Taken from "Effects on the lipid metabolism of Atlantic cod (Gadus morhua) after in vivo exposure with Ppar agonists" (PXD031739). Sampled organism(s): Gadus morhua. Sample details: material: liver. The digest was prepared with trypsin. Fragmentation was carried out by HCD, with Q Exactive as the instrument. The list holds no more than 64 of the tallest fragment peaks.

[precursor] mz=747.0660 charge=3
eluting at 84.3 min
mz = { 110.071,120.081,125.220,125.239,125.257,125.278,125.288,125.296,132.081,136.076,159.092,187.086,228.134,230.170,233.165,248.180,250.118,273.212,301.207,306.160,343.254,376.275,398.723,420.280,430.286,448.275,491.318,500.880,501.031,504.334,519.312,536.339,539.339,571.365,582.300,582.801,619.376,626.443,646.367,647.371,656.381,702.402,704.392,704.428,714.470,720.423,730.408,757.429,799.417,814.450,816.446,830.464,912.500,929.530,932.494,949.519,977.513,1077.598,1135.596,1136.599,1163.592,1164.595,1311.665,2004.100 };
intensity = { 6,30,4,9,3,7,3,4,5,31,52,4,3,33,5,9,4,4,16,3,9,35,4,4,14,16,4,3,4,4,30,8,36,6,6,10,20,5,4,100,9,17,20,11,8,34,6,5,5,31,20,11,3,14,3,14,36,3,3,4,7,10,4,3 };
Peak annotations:
376.28 y1+
539.34 y2+
702.40 y3+
816.45 y4+
929.53 y5+
343.25 b1+
430.29 b2+
656.38 b4+
757.43 b5+
814.45 b6+
977.51 b7+
1163.59 b8+
799.42 y4-NH3+
912.50 y5-NH3+
949.52 a7+
1135.60 a8+
228.13 LN internal
120.08 Imm-F
136.08 Imm-Y
159.09 Imm-W
230.17 cleaved tag
1136.60 a8+ iso1
1164.60 b8+ iso1
Proposed peptides: {"[TMT6plex]-LSPETGYWFLNYYK[TMT6plex]": "high, 99%"}
Modified residues: a TMT 6/10/11-plex tag on the N-terminus and a TMT 6/10/11-plex tag on K14
Mass error: -0.2 ppm
Intensity explained: 50%
Source protein: B30.2/SPRY domain-containing protein (A0A8C5CIN4)
Order not fixed by the main ion series: P3-E4